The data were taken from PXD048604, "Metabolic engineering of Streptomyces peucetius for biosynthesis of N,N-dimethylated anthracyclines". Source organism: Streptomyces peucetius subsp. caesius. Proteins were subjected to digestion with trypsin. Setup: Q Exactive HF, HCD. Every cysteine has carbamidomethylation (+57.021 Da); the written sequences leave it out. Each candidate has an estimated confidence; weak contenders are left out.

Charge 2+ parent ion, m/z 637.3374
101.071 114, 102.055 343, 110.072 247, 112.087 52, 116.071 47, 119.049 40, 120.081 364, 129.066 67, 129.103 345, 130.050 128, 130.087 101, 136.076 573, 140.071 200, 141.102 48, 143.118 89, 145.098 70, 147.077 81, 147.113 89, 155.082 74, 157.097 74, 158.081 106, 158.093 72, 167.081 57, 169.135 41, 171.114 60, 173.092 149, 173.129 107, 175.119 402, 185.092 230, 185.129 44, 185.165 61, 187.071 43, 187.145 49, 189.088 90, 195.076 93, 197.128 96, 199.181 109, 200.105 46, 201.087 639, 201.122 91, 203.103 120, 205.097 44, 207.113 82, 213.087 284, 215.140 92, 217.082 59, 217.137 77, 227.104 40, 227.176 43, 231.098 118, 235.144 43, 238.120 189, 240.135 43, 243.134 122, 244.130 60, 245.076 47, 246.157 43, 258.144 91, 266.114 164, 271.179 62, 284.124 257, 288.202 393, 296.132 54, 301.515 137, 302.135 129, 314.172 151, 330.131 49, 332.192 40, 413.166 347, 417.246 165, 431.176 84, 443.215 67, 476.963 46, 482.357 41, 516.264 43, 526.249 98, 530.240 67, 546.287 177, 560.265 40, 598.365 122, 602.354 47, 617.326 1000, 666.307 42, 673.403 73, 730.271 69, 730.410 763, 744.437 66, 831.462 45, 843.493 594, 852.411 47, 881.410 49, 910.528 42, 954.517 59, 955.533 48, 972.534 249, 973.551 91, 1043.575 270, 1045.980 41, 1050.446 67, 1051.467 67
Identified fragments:
ion	m/z
y_1 +R	175.12
y_2 +L	288.20
y_3 +E	417.25
y_4 +E	546.29
y_5 +A	617.33
y_6 +I	730.41
y_7 +L	843.49
y_8 +E	972.53
y_9 +A	1043.58
b_2 +ET	231.10
b_3 +A	302.14
b_4 +E	431.18
y_1-NH3	158.09
y_2-NH3	271.18
b_2-H2O	213.09
b_3-H2O	284.12
b_4-H2O	413.17
b_5-H2O	526.25
a_1	102.06
a_2	203.10
int(TA-CO)	145.10
int(TA-H2O)	155.08
int(TA)	173.09
int(IA)	185.13
int(LI-CO)	199.18
int(AE)	201.09
int(EL-CO)	215.14
int(LI)	227.18
int(EL)	243.13
int(AEL)	314.17
int(AEE)	330.13
int(IAEE)	443.22
imm(R-NH3)	112.09
Leading candidate: ETAELIAEELR
ID confidence: near certain
Mods: none
Theoretical neutral mass: 1272.6561 Da
Mass error: +3.2 ppm
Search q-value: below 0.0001
Protein: Glucose-6-phosphate dehydrogenase assembly protein OpcA (opcA, A0ABY6I6A0)
Protein positions: 277-287
Taxon: Streptomyces peucetius
Residues whose order the peaks leave open: E1-T2